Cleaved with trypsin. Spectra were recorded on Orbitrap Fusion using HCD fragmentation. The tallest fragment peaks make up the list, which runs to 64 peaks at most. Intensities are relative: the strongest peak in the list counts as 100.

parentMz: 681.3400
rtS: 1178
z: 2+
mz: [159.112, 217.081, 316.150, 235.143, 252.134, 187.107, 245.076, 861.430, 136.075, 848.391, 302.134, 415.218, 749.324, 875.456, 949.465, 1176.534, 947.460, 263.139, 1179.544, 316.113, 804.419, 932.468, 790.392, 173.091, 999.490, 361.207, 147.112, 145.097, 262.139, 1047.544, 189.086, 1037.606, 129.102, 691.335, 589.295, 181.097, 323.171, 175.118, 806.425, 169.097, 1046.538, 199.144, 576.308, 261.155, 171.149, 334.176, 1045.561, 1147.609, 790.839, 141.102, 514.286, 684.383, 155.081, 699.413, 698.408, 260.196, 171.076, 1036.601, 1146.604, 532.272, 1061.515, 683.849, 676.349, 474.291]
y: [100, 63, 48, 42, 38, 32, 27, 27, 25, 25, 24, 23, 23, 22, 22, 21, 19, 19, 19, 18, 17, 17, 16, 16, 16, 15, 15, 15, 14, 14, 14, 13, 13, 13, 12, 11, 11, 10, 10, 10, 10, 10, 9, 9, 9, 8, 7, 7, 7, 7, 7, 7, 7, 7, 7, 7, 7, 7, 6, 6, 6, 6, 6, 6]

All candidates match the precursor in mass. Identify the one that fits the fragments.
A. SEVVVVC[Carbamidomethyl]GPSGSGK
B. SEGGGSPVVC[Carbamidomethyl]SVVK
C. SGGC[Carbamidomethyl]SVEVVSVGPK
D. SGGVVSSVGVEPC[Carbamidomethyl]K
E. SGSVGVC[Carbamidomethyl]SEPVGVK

A, which is SEVVVVC[Carbamidomethyl]GPSGSGK. Matches among the b and y ions: 11 for A, 2 for B, 1 for C, 2 for D and 1 for E.

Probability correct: 99%
Fragment assignments: 129.102 is y1-H2O, 147.112 is y1, 187.107 is y2-NH3, 189.086 is a2, 217.081 is b2, 316.150 is b3, 415.218 is b4, 514.286 is b5, 532.272 is y6, 589.295 is y7, 749.324 is y8, 848.391 is y9, 947.460 is y10, 1046.538 is y11
Likely interfering peptide: SVDEAANSDIVDK [z=2] - 262.139 is y2, 302.134 is b3, 361.207 is y3, 474.291 is y4, 676.349 is y6, 790.392 is y7, 861.430 is y8, 932.468 is y9, 1061.515 is y10, 1176.534 is y11